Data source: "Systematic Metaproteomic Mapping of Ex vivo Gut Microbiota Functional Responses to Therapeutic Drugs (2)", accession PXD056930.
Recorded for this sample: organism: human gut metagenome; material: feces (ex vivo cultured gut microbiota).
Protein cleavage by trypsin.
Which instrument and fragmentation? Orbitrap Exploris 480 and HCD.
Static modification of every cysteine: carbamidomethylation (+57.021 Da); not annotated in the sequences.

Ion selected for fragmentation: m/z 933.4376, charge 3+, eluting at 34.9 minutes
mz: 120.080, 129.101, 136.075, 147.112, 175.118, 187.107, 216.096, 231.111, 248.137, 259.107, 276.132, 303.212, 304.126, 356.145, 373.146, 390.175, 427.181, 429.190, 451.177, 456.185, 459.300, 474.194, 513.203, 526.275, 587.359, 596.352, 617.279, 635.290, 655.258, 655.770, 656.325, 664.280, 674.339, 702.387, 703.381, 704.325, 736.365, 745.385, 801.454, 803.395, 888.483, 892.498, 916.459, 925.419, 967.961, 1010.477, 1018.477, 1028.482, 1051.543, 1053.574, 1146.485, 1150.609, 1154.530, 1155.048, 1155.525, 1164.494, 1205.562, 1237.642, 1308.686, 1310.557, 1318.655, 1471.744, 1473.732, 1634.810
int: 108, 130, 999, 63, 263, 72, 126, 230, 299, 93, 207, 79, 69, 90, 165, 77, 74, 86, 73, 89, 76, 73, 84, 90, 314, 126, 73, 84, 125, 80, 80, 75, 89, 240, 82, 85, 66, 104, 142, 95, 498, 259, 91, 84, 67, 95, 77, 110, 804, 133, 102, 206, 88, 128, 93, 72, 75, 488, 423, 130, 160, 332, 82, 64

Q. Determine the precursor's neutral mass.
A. It comes to 2797.291 Da, via (m/z − 1.00728) × 3.

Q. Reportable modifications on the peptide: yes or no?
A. No modification to report.

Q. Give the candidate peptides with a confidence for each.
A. QFNTGSQTADNYYASVYSVDQGVKR [almost certain, 99%]

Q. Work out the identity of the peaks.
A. 120.080: Imm-F | 136.075: Imm-Y | 175.118: y1 | 187.107: int(SV) | 216.096: int(NT) | 248.137: a2 | 259.107: b2-NH3 | 276.132: b2 | 303.212: y2 | 373.146: b3-NH3 | 390.175: b3 | 459.300: y4 | 474.194: b4-NH3 | 526.275: y9^2 | 587.359: y5 | 702.387: y6 | 736.365: y13^2 | 801.454: y7 | 888.483: y8 | 967.961: y17^2 | 1018.477: y18^2 | 1051.543: y9 | 1146.485: b11-H2O | 1150.609: y10 | 1154.530: y21^2 | 1164.494: b11 | 1237.642: y11 | 1308.686: y12 | 1471.744: y13 | 1634.810: y14

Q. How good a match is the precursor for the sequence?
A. From the calculated m/z, 933.4387, an error of -1.2 ppm follows.

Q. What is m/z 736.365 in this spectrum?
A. m/z 736.365 represents y13^2, namely the last 13 residues (YASVYSVDQGVKR), charge 2+.

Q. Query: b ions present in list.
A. b2, b3 and b11.